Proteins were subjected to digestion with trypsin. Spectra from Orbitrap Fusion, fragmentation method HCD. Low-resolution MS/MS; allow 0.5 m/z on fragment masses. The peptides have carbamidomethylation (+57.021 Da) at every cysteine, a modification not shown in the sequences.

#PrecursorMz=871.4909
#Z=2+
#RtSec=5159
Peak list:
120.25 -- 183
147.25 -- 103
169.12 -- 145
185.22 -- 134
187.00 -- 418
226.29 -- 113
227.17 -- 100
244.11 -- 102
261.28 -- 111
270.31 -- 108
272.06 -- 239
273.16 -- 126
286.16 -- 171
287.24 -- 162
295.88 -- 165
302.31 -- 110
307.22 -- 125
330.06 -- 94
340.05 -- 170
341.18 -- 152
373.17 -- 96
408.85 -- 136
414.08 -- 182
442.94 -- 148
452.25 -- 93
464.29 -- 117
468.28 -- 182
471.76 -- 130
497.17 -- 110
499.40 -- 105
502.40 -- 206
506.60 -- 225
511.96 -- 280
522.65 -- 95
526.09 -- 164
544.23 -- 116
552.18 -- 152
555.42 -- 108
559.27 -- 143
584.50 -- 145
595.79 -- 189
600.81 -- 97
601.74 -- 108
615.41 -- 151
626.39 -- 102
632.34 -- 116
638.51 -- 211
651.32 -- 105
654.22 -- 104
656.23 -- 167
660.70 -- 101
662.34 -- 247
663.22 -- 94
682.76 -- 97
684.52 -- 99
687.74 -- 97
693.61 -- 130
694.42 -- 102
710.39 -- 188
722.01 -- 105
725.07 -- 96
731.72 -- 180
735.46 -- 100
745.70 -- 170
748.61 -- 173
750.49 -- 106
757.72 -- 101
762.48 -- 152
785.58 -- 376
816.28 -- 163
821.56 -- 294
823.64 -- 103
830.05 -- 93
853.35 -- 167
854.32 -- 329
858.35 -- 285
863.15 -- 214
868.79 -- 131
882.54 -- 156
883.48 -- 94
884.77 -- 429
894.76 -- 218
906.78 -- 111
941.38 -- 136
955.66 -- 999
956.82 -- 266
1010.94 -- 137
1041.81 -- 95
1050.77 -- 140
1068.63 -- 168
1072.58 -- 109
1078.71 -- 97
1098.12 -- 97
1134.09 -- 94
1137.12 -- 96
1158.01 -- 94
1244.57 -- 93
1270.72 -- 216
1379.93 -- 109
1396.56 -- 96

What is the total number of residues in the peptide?
Its length is 17 residues.

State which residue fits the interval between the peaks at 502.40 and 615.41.
The gap is 113.01, which matches leucine or isoleucine (L/I), residue mass 113.08.

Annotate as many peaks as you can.
502.40 [y(4)], 615.41 [y(5)], 785.58 [y(7)], 884.77 [y(8)], 442.94 [y(8)(2+)], 955.66 [y(9)], 1068.63 [y(10)], 1270.72 [y(12)], 302.31 [b(3)], 555.42 [b(6)-H2O], 956.82 [y(9)+i]

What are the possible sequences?
AETGLTTIAVGLITEPR (99%)

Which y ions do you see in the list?
y4, y5, y7, y8, y9, y10 and y12.

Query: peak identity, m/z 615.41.
The peak at m/z 615.41 is y(5): the last 5 residues (ITEPR), charge 1+.